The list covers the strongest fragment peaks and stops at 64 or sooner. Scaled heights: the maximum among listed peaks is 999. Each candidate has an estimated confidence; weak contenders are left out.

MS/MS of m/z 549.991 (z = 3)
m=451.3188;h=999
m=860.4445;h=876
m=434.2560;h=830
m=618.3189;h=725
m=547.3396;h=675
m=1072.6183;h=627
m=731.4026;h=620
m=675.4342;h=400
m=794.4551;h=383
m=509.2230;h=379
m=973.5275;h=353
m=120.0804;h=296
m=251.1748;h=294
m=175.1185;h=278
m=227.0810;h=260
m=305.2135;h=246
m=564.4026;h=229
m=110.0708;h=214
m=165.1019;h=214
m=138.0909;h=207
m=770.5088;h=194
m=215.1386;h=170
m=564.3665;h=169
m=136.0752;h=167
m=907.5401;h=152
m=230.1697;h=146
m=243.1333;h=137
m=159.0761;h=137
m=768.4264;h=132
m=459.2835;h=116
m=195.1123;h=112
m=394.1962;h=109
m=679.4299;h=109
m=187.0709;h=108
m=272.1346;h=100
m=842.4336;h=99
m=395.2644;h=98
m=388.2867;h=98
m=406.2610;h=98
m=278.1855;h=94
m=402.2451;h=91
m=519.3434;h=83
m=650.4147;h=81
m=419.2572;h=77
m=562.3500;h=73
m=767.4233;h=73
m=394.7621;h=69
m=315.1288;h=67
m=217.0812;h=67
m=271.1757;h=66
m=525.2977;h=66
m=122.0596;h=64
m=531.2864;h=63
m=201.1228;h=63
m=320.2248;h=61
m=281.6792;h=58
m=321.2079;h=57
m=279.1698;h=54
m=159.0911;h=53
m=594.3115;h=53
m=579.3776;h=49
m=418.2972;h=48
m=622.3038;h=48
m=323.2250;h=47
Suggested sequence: EIK(+304.21)IEISELNR (99%)
Intensity explained: 34% | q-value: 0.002 | Protein: Keratin, type II cytoskeletal 2 epidermal (KRT2, P35908) | Location: 391-401 | Species: Homo sapiens | Residues the ladder does not order: E1-I2, L9-N10
Labelled peaks:
860.4445	y7+
618.3189	y5+
731.4026	y6+
675.4342	b3+
973.5275	y8+
175.1185	y1+
305.2135	cleaved tag
770.5088	b4-H2O+
215.1386	a2+
243.1333	b2+
459.2835	b5++
272.1346	y2-NH3+
842.4336	y7-H2O+
402.2451	y3+
394.7621	b4++
531.2864	y4+

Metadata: The sample was prepared from Rattus norvegicus. The sample: material: primary neurons. Proteins were digested with trypsin. Recorded on Orbitrap Exploris 480. Where isotope peaks gave a fragment's charge, it was converted to its singly charged m/z.